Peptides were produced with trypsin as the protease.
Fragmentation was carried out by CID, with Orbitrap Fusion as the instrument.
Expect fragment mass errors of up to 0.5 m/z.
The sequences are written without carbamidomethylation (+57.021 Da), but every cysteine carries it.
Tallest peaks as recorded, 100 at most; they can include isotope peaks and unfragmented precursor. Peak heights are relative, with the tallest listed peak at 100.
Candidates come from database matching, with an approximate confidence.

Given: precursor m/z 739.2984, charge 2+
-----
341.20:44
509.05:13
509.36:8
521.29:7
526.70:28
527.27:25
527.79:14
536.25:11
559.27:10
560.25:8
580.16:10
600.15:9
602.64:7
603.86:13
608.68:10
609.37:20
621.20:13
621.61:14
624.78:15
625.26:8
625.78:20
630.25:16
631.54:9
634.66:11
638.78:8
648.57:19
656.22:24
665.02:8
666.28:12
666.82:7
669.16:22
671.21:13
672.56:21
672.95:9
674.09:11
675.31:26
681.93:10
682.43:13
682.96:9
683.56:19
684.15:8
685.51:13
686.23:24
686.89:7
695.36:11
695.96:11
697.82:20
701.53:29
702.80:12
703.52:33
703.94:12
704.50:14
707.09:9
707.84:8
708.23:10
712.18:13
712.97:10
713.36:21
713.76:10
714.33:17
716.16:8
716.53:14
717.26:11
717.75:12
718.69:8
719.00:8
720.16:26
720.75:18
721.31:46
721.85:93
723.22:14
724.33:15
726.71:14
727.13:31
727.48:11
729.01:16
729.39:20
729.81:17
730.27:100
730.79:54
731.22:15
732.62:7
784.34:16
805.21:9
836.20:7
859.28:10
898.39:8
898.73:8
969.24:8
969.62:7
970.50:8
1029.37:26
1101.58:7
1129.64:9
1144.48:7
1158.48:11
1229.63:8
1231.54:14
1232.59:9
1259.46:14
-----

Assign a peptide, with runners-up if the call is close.
* AM(ox)TEMNGAFCSSR | 0.99

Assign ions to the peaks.
y4 509.05
y5 656.22
y6 727.13
y7 784.34
y8 898.39
y9 1029.37
y10 1158.48
y11 1259.46
y12 2+ 703.52
b5 580.16
b9 969.24
b8-NH3 805.21
precursor-H2O 2+ 730.27

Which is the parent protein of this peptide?
Polyadenylate-binding protein RBP47A (RBP47A, F4I3B3), residues 271 to 283; it is shared, with other genes numbering 3.

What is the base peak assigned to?
The annotation at m/z 730.27 is precursor-H2O 2+, which stands for the whole peptide after loss of water.